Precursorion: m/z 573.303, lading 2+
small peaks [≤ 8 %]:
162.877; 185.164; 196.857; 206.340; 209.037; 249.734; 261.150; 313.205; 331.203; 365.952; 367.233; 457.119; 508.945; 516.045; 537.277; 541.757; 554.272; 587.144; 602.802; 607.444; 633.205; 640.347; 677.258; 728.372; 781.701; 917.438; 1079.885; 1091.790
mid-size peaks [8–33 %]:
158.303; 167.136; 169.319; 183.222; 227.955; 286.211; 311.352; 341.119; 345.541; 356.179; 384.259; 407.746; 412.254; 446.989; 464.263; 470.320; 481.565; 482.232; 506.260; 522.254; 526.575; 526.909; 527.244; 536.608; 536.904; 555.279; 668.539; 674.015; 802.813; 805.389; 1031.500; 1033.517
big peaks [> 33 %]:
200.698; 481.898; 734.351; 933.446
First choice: VLGAAPMPFDK (90%)
Modified residues: none
Matched intensity: 25%
Measured neutral mass: 1144.591 Da
Order taken from the database: V1-L2, G3-A4, P6-M7, P8-K11
Interpreted peaks:
* 185.164 = a2
* 384.259 = a5
* 412.254 = b5
* 506.260 = y4
* 640.347 = b7
* 734.351 = y6
* 805.389 = y7
* 933.446 = y9

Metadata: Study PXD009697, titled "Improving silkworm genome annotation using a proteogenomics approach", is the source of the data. The analysed material came from Bombyx mori. Digestion protease: trypsin. The peptides were measured on LTQ Orbitrap.